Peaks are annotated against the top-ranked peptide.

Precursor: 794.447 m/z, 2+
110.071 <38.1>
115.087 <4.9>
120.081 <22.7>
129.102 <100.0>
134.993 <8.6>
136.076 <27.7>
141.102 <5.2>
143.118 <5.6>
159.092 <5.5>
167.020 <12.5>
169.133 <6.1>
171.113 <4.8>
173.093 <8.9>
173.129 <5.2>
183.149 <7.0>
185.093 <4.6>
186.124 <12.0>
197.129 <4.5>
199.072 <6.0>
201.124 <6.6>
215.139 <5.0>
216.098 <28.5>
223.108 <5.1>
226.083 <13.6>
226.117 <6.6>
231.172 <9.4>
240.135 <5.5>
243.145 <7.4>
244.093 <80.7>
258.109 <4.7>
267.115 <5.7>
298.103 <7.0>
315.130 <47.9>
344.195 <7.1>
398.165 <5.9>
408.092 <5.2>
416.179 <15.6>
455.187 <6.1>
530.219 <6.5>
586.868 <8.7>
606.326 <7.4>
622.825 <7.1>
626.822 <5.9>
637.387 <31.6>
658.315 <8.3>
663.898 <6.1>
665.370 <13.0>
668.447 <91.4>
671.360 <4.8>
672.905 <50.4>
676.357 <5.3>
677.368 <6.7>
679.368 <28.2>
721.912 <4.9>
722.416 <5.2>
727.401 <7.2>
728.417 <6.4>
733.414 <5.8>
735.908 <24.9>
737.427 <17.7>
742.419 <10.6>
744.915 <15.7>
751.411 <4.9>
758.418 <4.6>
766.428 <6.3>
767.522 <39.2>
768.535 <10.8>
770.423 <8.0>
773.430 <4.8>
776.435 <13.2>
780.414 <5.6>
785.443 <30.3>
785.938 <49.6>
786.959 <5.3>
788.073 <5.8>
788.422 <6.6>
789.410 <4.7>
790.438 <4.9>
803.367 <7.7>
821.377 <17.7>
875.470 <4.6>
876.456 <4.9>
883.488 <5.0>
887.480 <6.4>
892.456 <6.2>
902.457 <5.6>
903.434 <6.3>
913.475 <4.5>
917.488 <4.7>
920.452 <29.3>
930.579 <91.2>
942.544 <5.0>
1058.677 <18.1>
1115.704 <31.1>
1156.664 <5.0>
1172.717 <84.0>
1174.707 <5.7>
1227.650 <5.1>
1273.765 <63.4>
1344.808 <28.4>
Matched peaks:
immonium Y: 136.08
int. VP-28: 169.13
int. AT: 173.09
int. GK: 186.12
int. VP: 197.13
a2: 216.10
b2-18: 226.08
y2: 231.17
int. GGK: 243.15
b2: 244.09
b3-17: 298.10
b3: 315.13
int. TGGK: 344.20
b4-18: 398.17
b4: 416.18
b5-18: 455.19
b6: 530.22
y11^2: 586.87
b12^2: 622.83
y12^2: 637.39
b7: 658.32
y13-18^2: 663.90
y6: 668.45
y13^2: 672.91
b13^2: 679.37
b14-17^2: 727.40
y14-18^2: 728.42
b14^2: 735.91
y14^2: 737.43
y7: 767.52
precursor-18^2: 785.44
precursor-17^2: 785.94
b8-18: 803.37
b8: 821.38
a9: 892.46
b9: 920.45
y8: 930.58
y9: 1058.68
y10: 1115.70
y11: 1172.72
y12: 1273.77
y13: 1344.81
Best hit: NEATGGKYVPRAILV
Estimated confidence: 0.99
Share of listed intensity explained: 68%; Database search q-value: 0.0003; From protein: Tubulin beta chain (TUBB, P07437); Location: 52-66; Species: Homo sapiens; Neutral mass: 1586.879 Da; Order not shown by the fragments: P10-A12

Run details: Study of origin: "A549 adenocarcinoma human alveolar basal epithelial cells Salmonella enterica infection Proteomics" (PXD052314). Species listed for the study: Escherichia coli and Homo sapiens. Conditions of this sample: strain: A549; material: cells. The analysis was done without digesting the sample with a protease. MS2 spectra: HCD, acquired on Orbitrap Exploris 480.